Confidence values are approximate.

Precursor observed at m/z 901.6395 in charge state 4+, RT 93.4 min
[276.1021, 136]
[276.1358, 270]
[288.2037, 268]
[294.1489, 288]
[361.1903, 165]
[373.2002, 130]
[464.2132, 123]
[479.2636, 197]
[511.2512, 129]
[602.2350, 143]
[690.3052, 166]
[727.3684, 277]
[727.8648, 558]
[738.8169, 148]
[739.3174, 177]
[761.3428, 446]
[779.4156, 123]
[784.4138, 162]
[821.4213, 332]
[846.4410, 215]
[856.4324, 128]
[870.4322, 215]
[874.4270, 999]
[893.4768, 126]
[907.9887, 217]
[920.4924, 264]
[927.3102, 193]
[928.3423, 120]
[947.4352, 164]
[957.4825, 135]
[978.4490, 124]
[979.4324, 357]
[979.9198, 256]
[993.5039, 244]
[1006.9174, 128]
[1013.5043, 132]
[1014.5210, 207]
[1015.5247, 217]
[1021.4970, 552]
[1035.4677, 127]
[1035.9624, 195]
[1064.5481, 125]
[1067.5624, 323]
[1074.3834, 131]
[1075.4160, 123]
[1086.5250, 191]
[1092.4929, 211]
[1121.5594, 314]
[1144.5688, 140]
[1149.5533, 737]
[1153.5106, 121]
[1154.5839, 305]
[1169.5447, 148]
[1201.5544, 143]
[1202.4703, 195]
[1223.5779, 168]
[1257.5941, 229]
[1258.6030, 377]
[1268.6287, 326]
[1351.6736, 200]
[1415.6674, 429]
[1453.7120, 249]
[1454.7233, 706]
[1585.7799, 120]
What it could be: no reliable match
Measured neutral mass: 3602.529 Da

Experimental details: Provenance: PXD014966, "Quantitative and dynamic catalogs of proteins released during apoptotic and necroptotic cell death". Sampled organism(s): Homo sapiens. Conditions of this sample: time: 1 h; method: label-free. Digestion: trypsin. Fragmentation type: HCD.